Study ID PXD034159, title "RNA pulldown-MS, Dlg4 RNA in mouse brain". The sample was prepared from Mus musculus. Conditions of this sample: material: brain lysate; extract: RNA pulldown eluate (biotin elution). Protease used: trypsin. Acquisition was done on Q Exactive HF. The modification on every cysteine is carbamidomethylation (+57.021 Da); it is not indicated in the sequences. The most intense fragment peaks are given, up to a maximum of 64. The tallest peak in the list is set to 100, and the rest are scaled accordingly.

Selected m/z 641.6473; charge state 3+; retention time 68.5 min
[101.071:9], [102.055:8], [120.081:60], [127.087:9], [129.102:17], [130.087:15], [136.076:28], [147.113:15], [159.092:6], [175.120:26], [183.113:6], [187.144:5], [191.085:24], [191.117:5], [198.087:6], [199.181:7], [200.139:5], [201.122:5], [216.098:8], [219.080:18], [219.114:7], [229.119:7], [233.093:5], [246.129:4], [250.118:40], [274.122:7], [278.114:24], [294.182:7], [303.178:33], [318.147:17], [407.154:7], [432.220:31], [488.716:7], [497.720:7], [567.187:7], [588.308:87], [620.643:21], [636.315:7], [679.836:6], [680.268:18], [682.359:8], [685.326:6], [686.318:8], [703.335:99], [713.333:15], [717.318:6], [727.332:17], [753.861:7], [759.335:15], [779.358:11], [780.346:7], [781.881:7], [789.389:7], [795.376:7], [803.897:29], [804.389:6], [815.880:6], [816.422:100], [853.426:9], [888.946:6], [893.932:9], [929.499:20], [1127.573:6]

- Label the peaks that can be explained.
  101.071 = imm Q, 102.055 = imm E, 136.076 = imm Y, 175.120 = y1, 198.087 = NT-H2O internal, 201.122 = LD-CO internal, 216.098 = NT internal, 229.119 = LD internal, 246.129 = CL-CO internal, 250.118 = a2, 274.122 = CL internal, 278.114 = b2, 303.178 = y2, 407.154 = b3, 432.220 = y3, 567.187 = b4, 588.308 = y5, 680.268 = b5, 685.326 = y6-H2O, 686.318 = y6-NH3, 703.335 = y6, 816.422 = y7, 929.499 = y8, 1127.573 = y10-NH3

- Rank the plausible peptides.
  * NYECLVNTLLDGVEQR (high)

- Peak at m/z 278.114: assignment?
  The peak at m/z 278.114 is b2: the first 2 residues (NY), charge 1+.

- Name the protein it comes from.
  Proteasome activator complex subunit 4 (Psme4, Q5SSW2), residues 1142 to 1157.